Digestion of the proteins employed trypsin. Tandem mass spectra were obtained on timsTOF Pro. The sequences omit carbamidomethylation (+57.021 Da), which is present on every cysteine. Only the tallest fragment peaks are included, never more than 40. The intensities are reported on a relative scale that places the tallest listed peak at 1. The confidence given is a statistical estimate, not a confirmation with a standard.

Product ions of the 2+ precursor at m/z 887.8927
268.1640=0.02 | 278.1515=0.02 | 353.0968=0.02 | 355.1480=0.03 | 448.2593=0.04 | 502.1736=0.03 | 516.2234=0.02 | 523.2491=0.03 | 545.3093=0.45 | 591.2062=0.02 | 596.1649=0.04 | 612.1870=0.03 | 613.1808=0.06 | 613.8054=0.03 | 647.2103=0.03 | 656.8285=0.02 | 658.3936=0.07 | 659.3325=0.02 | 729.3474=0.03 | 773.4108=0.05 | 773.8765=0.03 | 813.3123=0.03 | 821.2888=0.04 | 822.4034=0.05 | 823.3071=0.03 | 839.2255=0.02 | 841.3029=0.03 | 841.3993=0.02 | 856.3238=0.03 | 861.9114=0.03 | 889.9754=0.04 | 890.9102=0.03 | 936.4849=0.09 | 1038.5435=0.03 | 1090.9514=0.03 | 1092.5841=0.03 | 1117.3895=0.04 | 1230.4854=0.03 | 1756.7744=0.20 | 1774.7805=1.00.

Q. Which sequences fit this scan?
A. EMGM[+15.9949]M[+15.9949]AGVYDIPGIMK
Conf.: fairly confident
Close rivals: EM[+15.9949]GMM[+15.9949]AGVYDIPGIMK - doubtful

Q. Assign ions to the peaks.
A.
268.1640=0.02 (internal-IPG) | 278.1515=0.02 (y2) | 353.0968=0.02 (?) | 355.1480=0.03 (?) | 448.2593=0.04 (y4) | 502.1736=0.03 (?) | 516.2234=0.02 (?) | 523.2491=0.03 (?) | 545.3093=0.45 (y5) | 591.2062=0.02 (?) | 596.1649=0.04 (?) | 612.1870=0.03 (b5) | 613.1808=0.06 (?) | 613.8054=0.03 (?) | 647.2103=0.03 (?) | 656.8285=0.02 (?) | 658.3936=0.07 (y6) | 659.3325=0.02 (?) | 729.3474=0.03 (y13++) | 773.4108=0.05 (y7) | 773.8765=0.03 (?) | 813.3123=0.03 (?) | 821.2888=0.04 (b8-H2O) | 822.4034=0.05 (?) | 823.3071=0.03 (?) | 839.2255=0.02 (?) | 841.3029=0.03 (?) | 841.3993=0.02 (?) | 856.3238=0.03 (?) | 861.9114=0.03 (?) | 889.9754=0.04 (?) | 890.9102=0.03 (?) | 936.4849=0.09 (y8) | 1038.5435=0.03 (?) | 1090.9514=0.03 (?) | 1092.5841=0.03 (y10) | 1117.3895=0.04 (b10) | 1230.4854=0.03 (b11) | 1756.7744=0.20 (?) | 1774.7805=1.00 (prec).

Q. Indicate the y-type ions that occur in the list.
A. y2, y4, y5, y6, y7, y8, y10 and y13.

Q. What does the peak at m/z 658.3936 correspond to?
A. Peak m/z 658.3936 -> y6: the last 6 residues (IPGIMK), charge 1+.